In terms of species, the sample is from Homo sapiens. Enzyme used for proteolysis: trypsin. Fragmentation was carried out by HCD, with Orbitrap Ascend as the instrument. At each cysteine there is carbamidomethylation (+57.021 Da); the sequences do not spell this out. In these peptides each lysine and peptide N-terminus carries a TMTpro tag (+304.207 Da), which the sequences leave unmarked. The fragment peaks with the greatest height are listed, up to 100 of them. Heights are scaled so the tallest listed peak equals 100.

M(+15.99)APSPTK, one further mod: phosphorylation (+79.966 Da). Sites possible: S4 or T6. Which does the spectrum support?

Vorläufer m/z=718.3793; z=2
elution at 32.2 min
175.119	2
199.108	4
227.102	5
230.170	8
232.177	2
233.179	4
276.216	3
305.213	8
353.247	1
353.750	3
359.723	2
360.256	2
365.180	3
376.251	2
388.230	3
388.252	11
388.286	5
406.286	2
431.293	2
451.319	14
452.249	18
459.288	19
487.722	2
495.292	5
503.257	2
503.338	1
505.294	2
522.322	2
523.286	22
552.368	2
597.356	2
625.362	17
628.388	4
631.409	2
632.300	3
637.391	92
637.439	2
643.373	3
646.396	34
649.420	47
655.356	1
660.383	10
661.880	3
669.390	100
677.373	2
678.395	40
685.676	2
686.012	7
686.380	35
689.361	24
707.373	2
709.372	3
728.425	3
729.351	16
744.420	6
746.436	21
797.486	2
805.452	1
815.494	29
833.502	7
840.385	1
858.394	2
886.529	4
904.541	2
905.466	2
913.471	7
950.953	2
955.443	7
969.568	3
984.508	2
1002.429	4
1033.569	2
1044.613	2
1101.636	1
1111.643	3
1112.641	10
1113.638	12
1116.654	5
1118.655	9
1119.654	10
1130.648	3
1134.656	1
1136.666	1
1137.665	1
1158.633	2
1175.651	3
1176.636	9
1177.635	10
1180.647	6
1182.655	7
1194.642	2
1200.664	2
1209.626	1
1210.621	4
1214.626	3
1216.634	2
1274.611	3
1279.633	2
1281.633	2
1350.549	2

The fragment evidence, y2 at 552.368 and y3 at 649.420, agrees with S4 but not with T6. Modification site S4, peptide M(+15.99)APS(+79.97)PTK.

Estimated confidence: very high
Assigned peaks:
669.390 p-H3PO4++
649.420 y3
686.380 p-CH4SO++
815.494 y5-H3PO4
689.361 b4-H3PO4
523.286 b2
459.288 b2-CH4SO
452.249 b1
451.319 y1
305.213 whole tag
913.471 y5
495.292 a2
886.529 y6-H3PO4
709.372 p-H2O++
984.508 y6
359.723 y4-H3PO4++
552.368 y2
631.409 y3-H2O